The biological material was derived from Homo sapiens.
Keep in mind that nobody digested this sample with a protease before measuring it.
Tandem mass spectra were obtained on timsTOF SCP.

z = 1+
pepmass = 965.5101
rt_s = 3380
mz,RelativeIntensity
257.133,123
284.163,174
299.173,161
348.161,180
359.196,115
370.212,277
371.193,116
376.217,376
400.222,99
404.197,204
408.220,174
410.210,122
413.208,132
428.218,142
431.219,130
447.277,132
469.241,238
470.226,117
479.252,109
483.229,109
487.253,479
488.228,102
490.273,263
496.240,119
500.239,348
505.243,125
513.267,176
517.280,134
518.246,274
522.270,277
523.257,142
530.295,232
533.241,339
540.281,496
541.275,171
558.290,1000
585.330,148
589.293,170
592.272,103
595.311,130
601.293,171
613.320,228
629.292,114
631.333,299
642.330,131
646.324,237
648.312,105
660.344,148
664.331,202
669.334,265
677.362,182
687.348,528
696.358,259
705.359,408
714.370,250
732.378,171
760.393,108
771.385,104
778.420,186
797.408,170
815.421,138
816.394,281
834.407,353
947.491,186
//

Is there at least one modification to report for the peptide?
No.

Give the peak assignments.
ion	m/z
y3 +FEL	408.22
y4 +A	479.25
y6 +GQ	664.33
b4	359.20
b5 +Q	487.25
b6 +A	558.29
b7 +F	705.36
b8 +E	834.41
y5-H2O	589.29
y6-H2O	646.32
y7-NH3	760.39
b5-H2O	469.24
b5-NH3	470.23
b6-H2O	540.28
b7-H2O	687.35
b8-H2O	816.39
a6	530.30
a7	677.36
p-H2O	947.49
int(IGQ)	299.17
int(AFE)	348.16
int(IGQA)	370.21
int(TIGQ)	400.22
int(GQAF)	404.20
b6-H2O isotope	541.28

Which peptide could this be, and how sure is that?
STIGQAFEL
Confidence: very strong, 99%